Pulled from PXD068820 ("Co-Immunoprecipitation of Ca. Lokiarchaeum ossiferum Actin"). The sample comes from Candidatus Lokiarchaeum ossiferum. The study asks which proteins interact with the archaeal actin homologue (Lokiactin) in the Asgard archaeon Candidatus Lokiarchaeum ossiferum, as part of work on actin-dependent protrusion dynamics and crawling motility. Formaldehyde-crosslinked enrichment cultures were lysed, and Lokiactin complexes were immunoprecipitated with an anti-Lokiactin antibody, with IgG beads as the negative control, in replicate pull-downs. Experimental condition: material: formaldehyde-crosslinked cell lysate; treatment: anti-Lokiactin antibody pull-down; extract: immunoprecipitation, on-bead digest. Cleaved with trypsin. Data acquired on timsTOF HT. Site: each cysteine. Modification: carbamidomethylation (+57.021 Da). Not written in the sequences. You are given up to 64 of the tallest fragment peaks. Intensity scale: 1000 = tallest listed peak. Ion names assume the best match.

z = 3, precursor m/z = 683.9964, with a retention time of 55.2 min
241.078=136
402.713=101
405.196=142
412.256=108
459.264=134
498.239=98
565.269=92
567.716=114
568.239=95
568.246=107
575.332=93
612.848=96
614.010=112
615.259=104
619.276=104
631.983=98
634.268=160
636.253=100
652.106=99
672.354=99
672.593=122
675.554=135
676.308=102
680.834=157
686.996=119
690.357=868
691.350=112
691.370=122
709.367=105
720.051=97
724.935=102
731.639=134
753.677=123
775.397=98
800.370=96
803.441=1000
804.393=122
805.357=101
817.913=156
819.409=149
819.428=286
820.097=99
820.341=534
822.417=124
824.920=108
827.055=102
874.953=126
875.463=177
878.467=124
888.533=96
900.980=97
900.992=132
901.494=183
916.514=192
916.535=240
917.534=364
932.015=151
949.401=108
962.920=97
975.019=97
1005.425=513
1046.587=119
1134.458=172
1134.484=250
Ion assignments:
mz,ion
803.441,b7
690.357,b6
820.341,y6
1005.425,y8
916.535,b8
1134.458,y9
634.268,y5
680.834,y11^2+
405.196,y3
672.354,b6-H2O
888.533,a8
575.332,b5
Best candidate: RTFIGDLIEGQWNDEEK (0.99)
Modifications: none
Monoisotopic mass: 2048.9803 Da
Error: -6.3 ppm
Share of listed intensity explained: 38%
Bonds covered: 8 of 16
Protein match: OB domain-containing protein (NEF87_002662, A0ABY6HU33)
Species: Candidatus Lokiarchaeum
Neutral mass: 2048.967 Da
Order taken from the database: R1-G5, G10-Q11, N13-D14, E15-K17